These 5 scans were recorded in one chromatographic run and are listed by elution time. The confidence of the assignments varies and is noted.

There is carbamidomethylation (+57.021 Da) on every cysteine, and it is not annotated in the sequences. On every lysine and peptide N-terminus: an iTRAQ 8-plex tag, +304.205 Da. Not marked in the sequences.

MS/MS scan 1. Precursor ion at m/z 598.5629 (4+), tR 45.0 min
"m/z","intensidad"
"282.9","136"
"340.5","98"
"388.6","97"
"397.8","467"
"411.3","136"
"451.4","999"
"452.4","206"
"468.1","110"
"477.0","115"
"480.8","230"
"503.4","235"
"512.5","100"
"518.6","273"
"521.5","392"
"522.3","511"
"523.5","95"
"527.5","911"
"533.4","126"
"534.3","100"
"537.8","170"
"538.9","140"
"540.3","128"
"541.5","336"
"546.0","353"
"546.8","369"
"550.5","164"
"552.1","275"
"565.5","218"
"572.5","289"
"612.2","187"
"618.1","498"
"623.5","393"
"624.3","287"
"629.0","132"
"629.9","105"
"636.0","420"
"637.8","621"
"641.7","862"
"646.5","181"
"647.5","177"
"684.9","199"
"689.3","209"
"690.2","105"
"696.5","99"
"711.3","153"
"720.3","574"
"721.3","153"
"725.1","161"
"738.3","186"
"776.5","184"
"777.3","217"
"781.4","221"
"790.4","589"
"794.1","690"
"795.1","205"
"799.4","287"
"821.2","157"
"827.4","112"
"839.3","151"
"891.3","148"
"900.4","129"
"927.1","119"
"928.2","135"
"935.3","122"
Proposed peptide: M[+15.9949]S[-18.0106]ASDPNSSIFLTDTAK - 0.30; or M[+15.9949]SAS[-18.0106]DPNSSIFLTDTAK - 0.30; or M[+15.9949]SASD[-18.0106]PNSSIFLTDTAK - 0.20
Too few site-determining ions to place the modification firmly.
From protein: Tryptophan--tRNA ligase, cytoplasmic (Wars1, Q6P7B0)
Observed mass: 2390.222 Da
Ion assignments, assuming the first: 451.4 -> y1 | 637.8 -> b10-H2O 2+ | 720.3 -> b11 2+ | 522.3 -> y2 | 623.5 -> y3 | 521.5 -> b2 | 546.8 -> b8 2+ | 799.4 -> y12 2+ | 503.4 -> b2-H2O or b7 2+ | 891.3 -> b6 | 827.4 -> b13 2+ | 523.5 -> y2 M+1

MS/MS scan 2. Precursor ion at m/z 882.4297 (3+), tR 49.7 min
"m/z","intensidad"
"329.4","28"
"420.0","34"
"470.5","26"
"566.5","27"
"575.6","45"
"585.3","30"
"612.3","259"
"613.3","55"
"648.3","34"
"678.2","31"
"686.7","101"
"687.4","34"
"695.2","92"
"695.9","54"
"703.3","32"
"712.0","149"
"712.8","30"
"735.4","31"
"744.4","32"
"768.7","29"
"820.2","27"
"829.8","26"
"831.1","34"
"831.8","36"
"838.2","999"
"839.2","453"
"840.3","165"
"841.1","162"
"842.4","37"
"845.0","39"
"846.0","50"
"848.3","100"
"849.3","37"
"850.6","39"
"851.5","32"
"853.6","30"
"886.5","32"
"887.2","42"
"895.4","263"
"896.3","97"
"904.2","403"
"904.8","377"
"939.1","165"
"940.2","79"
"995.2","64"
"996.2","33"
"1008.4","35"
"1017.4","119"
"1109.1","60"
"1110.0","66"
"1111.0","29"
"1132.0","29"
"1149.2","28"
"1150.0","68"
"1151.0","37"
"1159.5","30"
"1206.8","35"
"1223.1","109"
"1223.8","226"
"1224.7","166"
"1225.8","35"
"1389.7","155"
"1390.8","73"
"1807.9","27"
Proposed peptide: TLEAEFNNP[+15.9949]CPLTPEPGEGPR - 0.85
Intensity explained: 52%
From protein: Shootin-1 (Shtn1, A0MZ67)
Observed mass: 2644.267 Da
Ion assignments: 838.2 -> y8 | 839.2 -> y8 M+1 | 904.2 -> b13 2+ | 895.4 -> b13-H2O 2+ | 612.3 -> y6 or b8 2+ | 939.1 -> y9 | 712.0 -> y13 2+ | 1017.4 -> b15 2+ | 848.3 -> b5 | 940.2 -> y9 M+1 | 1150.0 -> b18-H2O 2+ | 995.2 -> b6 | 849.3 -> b5 M+1 | 1008.4 -> b15-H2O 2+ | 648.3 -> b3 | 996.2 -> b6 M+1 | 768.7 -> y14 2+

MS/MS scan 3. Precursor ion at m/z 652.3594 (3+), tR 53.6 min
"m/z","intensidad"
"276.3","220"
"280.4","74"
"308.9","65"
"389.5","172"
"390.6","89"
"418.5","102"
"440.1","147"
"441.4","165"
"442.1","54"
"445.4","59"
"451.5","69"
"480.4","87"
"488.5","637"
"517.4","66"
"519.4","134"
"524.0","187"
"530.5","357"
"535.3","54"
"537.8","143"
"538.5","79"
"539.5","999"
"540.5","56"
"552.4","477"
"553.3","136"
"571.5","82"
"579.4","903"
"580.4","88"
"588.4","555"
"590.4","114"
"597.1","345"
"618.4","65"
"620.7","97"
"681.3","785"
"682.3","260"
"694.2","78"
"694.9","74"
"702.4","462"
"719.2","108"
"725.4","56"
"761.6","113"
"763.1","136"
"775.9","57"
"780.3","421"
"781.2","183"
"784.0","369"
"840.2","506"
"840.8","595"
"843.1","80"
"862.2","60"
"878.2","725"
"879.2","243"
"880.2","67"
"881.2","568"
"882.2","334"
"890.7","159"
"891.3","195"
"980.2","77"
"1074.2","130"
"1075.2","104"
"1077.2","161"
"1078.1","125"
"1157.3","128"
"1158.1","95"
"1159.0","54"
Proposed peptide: none found
Observed mass: 1954.056 Da

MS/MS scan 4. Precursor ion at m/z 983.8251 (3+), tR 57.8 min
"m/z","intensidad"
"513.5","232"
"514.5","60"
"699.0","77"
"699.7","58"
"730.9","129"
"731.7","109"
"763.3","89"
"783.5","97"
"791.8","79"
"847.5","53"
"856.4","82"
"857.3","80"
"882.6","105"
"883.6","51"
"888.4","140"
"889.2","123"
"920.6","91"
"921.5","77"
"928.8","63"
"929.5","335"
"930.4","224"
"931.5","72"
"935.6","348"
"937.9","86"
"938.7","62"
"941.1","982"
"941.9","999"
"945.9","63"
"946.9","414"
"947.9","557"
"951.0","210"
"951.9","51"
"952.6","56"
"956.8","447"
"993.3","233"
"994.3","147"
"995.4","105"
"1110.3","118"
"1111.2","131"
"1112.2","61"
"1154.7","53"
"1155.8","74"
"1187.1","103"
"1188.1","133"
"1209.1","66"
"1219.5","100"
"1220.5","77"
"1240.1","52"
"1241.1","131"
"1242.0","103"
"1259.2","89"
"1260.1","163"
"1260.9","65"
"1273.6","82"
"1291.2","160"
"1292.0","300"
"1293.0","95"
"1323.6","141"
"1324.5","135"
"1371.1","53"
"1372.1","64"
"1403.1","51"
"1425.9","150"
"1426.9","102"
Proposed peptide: TTYLVLDEADRM[+31.9898]LDMGFEPQIR - 0.25; or TTYLVLDEADRMLDM[+31.9898]GFEPQIR - 0.10
Too few site-determining ions to place the modification firmly.
Observed mass: 2948.453 Da
Ion assignments, assuming the first: 929.5 -> b13 2+ | 513.5 -> y4 | 1425.9 -> b10 | 882.6 -> b5 | 1426.9 -> b10 M+1 | 1219.5 -> b18 2+ | 783.5 -> b4 | 920.6 -> y15 2+ or b13-H2O 2+ | 763.3 -> y12 2+ | 791.8 -> b11 2+ | 514.5 -> y4 M+1 | 1154.7 -> b17 2+ | 883.6 -> b5 M+1

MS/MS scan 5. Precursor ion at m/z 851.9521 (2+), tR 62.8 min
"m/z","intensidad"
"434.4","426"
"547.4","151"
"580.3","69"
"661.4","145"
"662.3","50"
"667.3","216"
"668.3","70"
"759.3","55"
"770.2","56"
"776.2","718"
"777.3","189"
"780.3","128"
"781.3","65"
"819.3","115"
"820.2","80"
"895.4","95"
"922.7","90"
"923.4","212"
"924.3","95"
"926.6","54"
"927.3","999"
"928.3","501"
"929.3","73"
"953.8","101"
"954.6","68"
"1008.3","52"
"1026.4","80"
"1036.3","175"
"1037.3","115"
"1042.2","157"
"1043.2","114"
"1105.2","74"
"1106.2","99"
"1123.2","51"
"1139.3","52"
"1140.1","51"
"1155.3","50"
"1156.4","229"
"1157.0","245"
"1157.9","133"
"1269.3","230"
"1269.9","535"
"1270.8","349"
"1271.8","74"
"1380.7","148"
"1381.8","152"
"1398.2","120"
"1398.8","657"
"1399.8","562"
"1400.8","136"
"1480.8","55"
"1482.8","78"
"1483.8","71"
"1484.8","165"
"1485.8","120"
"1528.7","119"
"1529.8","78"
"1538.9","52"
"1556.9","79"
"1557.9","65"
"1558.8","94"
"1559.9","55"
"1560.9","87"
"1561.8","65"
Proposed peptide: ELNDFISYLQ[+0.9840]R - 0.95
Intensity explained: 57%
From protein: Protein disulfide-isomerase A3 (Pdia3, P11598)
Observed mass: 1701.890 Da
Ion assignments: 927.3 -> y7 | 776.2 -> b4 | 1269.9 -> y10 | 928.3 -> y7 M+1 | 434.4 -> b1 | 1270.8 -> y10 M+1 | 1156.4 -> y9 | 667.3 -> y5 | 923.4 -> b5 | 777.3 -> b4 M+1 | 1036.3 -> b6 | 1042.2 -> y8 | 1381.8 -> b9-H2O | 547.4 -> b2 | 661.4 -> b3 | 780.3 -> y6 | 1528.7 -> b10 | 1037.3 -> b6 M+1 | 1043.2 -> y8 M+1 | 924.3 -> b5 M+1 | 1529.8 -> b10 M+1 | 668.3 -> y5 M+1 | 580.3 -> y4 | 781.3 -> y6 M+1 | 759.3 -> b4-NH3 | 662.3 -> b3 M+1

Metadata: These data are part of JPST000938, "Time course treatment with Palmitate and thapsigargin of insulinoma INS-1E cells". Sampled organism(s): Rattus rattus. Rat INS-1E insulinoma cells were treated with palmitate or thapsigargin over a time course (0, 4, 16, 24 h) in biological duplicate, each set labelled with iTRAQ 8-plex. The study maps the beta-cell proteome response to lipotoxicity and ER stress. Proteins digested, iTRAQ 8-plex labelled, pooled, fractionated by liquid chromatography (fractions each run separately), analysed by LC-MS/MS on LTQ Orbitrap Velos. Recorded for this sample: material: INS-1E insulinoma cells; strain: INS-1E. Digest: trypsin. Note that the data were acquired on LTQ Orbitrap Velos with CID fragmentation. MS2 resolution: low (0.5 m/z tolerance).